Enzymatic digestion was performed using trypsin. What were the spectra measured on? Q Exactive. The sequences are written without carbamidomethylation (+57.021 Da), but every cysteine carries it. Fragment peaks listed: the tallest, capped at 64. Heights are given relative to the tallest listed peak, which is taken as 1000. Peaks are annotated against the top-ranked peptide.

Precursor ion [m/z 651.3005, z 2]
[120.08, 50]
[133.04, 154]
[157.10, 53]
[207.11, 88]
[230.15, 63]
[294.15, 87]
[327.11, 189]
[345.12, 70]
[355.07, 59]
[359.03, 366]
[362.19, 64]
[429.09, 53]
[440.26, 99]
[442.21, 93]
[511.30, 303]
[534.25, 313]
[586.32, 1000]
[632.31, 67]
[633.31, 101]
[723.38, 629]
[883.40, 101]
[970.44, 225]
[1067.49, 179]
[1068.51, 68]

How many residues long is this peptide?
Length: 12 residues.

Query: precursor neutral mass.
First m/z − 1.00728, then × 2: 1300.586 Da.

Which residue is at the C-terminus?
Arginine, symbol R.

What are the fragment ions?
{"y4": 440.26, "y5 +A": 511.30, "y7 +PD": 723.38, "y7++": 362.19, "y8 +C": 883.40, "y8++": 442.21, "y9 +S": 970.44, "y10 +P": 1067.49, "y10++": 534.25, "a2": 207.11, "int. PSC-H2O": 327.11, "int. PSC": 345.12, "F immonium": 120.08, "C(cam) immonium": 133.04}

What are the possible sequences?
FSPSCPDAPAPR, near certain

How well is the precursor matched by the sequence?
By calculation the m/z is 651.3008, which means an error of -0.4 ppm.

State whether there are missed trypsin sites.
The peptide contains none.

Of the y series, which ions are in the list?
y4, y5, y7, y8, y9 and y10.

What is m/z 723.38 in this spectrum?
m/z 723.38 is due to y7, that is, the last 7 residues (PDAPAPR), charge 1+.